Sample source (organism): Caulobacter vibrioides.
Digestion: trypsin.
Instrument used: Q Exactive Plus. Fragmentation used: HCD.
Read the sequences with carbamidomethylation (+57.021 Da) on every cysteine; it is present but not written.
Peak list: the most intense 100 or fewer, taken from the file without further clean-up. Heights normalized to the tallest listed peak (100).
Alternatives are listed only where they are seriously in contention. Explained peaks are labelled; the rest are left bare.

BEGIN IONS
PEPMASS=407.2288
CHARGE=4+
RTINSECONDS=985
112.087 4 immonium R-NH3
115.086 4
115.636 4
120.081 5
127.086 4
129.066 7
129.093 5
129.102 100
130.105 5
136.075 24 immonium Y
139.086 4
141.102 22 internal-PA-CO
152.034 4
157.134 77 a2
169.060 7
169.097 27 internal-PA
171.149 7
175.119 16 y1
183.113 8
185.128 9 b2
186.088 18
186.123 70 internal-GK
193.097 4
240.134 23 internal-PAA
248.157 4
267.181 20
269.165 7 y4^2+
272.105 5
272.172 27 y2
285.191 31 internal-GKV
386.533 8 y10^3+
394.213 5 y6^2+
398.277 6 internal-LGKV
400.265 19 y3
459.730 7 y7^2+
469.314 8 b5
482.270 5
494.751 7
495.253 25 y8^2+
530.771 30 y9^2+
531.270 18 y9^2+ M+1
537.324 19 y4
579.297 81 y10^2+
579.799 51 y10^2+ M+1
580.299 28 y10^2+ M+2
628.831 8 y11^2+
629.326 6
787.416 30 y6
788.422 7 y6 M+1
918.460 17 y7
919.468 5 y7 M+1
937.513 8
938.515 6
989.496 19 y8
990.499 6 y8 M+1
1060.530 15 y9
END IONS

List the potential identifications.
ALGKVPAAMSYHKPR
Conf.: 99%

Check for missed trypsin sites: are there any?
The number of missed sites is 1: after K4.

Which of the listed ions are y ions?
y1, y2, y3, y4, y6, y7, y8, y9, y10 and y11.